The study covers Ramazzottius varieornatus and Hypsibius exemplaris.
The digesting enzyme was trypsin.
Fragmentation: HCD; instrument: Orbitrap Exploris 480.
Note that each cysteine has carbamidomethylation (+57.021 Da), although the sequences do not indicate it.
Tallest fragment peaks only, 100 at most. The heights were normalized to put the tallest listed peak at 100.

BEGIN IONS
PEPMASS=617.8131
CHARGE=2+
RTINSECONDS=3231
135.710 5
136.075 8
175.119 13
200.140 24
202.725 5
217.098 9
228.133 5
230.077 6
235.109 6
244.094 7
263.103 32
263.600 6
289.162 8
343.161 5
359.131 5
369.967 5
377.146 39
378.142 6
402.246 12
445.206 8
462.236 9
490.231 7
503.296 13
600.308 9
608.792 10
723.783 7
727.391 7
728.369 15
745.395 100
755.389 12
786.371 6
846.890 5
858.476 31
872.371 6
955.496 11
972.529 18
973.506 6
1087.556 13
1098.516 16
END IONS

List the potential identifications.
#1 FDNIQNTINR (prob. 0.99)

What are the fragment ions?
745.395 = y(6); 377.146 = b(3); 263.103 = b(2); 858.476 = y(7); 200.140 = int(NI-CO); 972.529 = y(8); 728.369 = y(6)-NH3; 175.119 = y(1); 503.296 = y(4); 1087.556 = y(9); 402.246 = y(3); 955.496 = y(8)-NH3; 600.308 = y(5)-NH3; 462.236 = a(4); 289.162 = y(2); 490.231 = b(4); 727.391 = y(6)-H2O; 230.077 = int(DN); 235.109 = a(2); 228.133 = int(NI); 343.161 = int(DNI); 359.131 = b(3)-H2O

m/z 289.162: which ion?
The ion y(2) accounts for m/z 289.162: the last 2 residues (NR), charge 1+.